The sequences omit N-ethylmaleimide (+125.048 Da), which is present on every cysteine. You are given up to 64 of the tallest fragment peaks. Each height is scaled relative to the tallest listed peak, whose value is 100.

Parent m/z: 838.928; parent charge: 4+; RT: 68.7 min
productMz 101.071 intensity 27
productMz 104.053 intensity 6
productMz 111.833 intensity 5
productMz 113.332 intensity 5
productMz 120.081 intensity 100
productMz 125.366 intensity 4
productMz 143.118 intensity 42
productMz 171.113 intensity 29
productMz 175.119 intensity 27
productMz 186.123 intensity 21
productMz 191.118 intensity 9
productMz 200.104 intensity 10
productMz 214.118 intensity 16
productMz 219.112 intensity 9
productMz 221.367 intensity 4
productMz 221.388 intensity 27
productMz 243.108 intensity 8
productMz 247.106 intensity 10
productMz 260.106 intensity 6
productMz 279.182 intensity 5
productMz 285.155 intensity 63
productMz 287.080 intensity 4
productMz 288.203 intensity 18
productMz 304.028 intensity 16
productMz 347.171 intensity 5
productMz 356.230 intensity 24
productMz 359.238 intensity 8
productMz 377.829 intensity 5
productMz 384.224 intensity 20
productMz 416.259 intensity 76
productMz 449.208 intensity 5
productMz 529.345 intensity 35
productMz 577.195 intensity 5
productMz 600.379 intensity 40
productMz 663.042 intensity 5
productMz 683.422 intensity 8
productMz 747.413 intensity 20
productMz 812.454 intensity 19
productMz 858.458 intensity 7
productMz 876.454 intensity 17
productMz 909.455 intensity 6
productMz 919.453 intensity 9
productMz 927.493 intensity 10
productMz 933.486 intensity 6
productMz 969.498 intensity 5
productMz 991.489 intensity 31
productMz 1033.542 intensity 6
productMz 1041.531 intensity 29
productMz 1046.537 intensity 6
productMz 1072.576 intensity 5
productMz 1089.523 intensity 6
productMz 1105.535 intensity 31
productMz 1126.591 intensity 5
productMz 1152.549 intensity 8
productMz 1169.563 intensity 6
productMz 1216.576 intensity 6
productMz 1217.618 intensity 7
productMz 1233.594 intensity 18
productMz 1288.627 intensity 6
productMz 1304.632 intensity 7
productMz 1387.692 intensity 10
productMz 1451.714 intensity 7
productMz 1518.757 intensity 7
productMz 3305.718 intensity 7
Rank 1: GLNVMQNLLTAHPDVQAVFAQNDEM[+15.9949]ALGALR
Conf.: high
Could also be: none close
Mods: oxidation on M25; Backbone bonds with an ion: 16 of 30; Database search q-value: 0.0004; Precursor neutral mass: 3351.683 Da; Residues whose order the peaks leave open: G1-L2, M5-V18
Fragment annotation: imm. Q at 101.07 | imm. M at 104.05 | imm. F at 120.08 | a2 at 143.12 | b2 at 171.11 | y1 at 175.12 | internal NV-CO at 186.12 | internal FA-CO at 191.12 | internal QA at 200.10 | internal NV at 214.12 | internal FA at 219.11 | internal QN at 243.11 | internal MQ at 260.11 | b3 at 285.16 | y2 at 288.20 | internal FAQ at 347.17 | a4 at 356.23 | y3 at 359.24 | b4 at 384.22 | y4 at 416.26 | y5 at 529.35 | y6 at 600.38 | y7-CH4SO at 683.42 | y7 at 747.41 | y8-H2O at 858.46 | y8 at 876.45 | y9-CH4SO at 927.49 | y9 at 991.49 | y10-CH4SO at 1041.53 | y10 at 1105.54 | y11-NH3 at 1216.58 | y11 at 1233.59 | y12 at 1304.63 | y13-CH4SO at 1387.69 | y13 at 1451.71

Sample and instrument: Source organism: Escherichia coli. Conditions of this sample: material: periplasmic proteins; medium: M9 medium; mixed: unlabeled and 15N-labeled cells; fraction: 7. Protease for the digest: trypsin. Peptides were fragmented with HCD and the spectra were recorded on Q Exactive.